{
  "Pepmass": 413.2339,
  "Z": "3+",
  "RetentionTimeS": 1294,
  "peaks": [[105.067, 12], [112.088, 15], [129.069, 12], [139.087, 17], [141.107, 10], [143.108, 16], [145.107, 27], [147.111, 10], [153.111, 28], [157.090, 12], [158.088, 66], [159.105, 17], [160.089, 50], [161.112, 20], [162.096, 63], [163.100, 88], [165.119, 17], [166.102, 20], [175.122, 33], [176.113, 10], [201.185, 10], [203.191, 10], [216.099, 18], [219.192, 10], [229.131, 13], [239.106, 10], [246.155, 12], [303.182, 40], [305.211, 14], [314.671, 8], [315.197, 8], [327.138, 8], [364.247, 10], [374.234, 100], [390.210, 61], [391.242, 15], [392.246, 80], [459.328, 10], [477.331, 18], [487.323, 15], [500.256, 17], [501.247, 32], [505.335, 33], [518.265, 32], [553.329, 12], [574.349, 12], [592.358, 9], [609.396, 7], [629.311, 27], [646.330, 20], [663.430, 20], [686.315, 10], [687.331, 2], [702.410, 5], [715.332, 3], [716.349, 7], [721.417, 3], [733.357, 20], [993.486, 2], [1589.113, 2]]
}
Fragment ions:
* 175.122 = y1+ +R
* 246.155 = y2+ +A
* 303.182 = y3+ +G
* 390.210 = y4+ +S
* 518.265 = y5+ +Q
* 646.330 = y6+ +Q
* 733.357 = y7+ +S
* 392.246 = b1+ +[+304.2054]-S
* 505.335 = b2+ +I
* 592.358 = b3+ +S
* 229.131 = y2-NH3+
* 500.256 = y5-H2O+
* 501.247 = y5-NH3+
* 629.311 = y6-NH3+
* 487.323 = b2-H2O+
* 574.349 = b3-H2O+
* 702.410 = b4-H2O+
* 364.247 = a1+
* 477.331 = a2+
* 216.099 = internal SGA
* 112.088 = imm(R-NH3)
* 305.211 = cleaved tag
Putative peptide: [+304.2054]-SISQQSGAR - confident
Elemental formula: C43[13C]7H88N17[15N]O18
Theoretical neutral mass: 1236.6729 Da
Explained intensity: 42%
Bonds covered: 8 of 8
Protein match: Far upstream element-binding protein 1 (FUBP1, Q96AE4)
Residues: 401-409
Observed mass: 1236.680 Da
Order not fixed by the main ion series: none

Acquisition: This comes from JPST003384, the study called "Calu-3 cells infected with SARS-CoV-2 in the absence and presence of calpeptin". organism=Homo sapiens. Sample conditions: strain: Calu-3; material: cells. The protein sample was treated with trypsin for digestion. Acquisition was done on TripleTOF 5600.